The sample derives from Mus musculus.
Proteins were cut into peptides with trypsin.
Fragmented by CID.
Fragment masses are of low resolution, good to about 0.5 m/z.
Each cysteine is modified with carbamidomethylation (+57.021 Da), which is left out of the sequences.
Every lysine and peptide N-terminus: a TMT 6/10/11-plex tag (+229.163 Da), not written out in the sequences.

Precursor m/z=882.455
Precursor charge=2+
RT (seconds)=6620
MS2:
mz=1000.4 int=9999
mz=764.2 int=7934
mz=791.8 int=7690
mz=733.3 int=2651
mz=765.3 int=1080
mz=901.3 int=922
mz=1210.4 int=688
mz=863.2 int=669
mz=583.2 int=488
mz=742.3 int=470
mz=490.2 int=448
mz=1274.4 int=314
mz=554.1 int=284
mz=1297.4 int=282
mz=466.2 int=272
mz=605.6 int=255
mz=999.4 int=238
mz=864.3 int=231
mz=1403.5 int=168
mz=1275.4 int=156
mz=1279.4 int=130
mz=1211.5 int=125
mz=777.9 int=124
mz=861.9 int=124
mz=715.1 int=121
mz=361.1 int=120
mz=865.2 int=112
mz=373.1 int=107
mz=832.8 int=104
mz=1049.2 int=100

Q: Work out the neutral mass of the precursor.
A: M = (m/z − 1.00728) × 2 = 1762.895 Da.

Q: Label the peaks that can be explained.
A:
- b6, 1000.4
- y6, 764.2
- y6 M+1, 765.3
- b5, 901.3
- b8, 1210.4
- y7, 863.2
- b2, 490.2
- y10, 1274.4
- y4, 554.1
- b9, 1297.4
- y7 M+1, 864.3
- y10 M+1, 1275.4
- b9-H2O, 1279.4
- b8 M+1, 1211.5

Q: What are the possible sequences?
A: MEPQWVPISWVY (prob. 99%)

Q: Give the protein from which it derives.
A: Protein PALS2 (Pals2, Q9JLB0), residues 542 to 553.

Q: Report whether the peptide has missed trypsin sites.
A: The peptide contains none.

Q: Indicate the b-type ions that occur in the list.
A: b2, b5, b6, b8 and b9.